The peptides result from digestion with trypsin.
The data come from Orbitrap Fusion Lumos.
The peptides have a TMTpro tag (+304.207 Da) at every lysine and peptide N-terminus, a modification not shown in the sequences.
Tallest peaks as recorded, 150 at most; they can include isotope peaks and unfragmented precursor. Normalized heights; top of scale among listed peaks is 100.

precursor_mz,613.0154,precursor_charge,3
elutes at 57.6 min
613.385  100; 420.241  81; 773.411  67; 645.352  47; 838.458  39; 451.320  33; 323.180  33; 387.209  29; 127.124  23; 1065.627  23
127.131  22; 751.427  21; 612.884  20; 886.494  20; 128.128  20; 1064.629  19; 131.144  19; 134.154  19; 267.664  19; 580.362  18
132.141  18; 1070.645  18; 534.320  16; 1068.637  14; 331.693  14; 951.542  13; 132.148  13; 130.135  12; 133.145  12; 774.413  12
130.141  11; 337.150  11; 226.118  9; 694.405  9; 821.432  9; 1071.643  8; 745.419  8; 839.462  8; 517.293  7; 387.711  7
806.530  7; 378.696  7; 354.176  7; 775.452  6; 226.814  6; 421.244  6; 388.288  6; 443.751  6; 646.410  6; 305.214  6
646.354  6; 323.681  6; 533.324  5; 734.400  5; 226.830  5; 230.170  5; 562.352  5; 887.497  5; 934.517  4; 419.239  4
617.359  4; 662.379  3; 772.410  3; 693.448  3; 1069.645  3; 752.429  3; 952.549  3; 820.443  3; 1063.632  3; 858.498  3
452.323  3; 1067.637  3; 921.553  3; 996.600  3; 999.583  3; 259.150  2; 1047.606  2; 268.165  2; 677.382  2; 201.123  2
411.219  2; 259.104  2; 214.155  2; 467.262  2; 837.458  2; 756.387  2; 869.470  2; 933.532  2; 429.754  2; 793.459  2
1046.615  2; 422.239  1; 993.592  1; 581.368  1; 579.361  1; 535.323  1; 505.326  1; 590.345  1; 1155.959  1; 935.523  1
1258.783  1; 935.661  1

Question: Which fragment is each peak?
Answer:
* 127.124 = reporter
* 127.131 = reporter
* 128.128 = reporter
* 130.135 = reporter
* 130.141 = reporter
* 131.144 = reporter
* 132.141 = reporter
* 132.148 = reporter
* 133.145 = reporter
* 134.154 = reporter
* 201.123 = int IS
* 226.118 = int PQ
* 259.104 = int SGN
* 305.214 = tag ion
* 354.176 = int PQQ
* 411.219 = y5-NH3^2
* 420.241 = b1
* 421.244 = b1 M+1
* 451.320 = y1
* 452.323 = y1 M+1
* 467.262 = int PQQI
* 517.293 = b2
* 562.352 = y2-H2O
* 580.362 = y2
* 581.368 = y2 M+1
* 617.359 = a3
* 645.352 = b3
* 646.354 = b3 M+1
* 677.382 = y3-NH3
* 694.405 = y3
* 734.400 = y4-NH3
* 745.419 = a4
* 751.427 = y4
* 752.429 = y4 M+1
* 756.387 = b4-NH3
* 773.411 = b4
* 774.413 = b4 M+1
* 820.443 = y5-H2O
* 821.432 = y5-NH3
* 838.458 = y5
* 839.462 = y5 M+1
* 858.498 = a5
* 869.470 = b5-NH3
* 886.494 = b5
* 887.497 = b5 M+1
* 933.532 = y6-H2O
* 934.517 = y6-NH3
* 935.523 = y6-NH3 M+1
* 951.542 = y6
* 952.549 = y6 M+1
* 999.583 = b6
* 1046.615 = y7-H2O
* 1047.606 = y7-NH3
* 1064.629 = y7
* 1065.627 = y7 M+1

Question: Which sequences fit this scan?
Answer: DPQQIISGNEK
ID confidence: 99%
Could also be: none found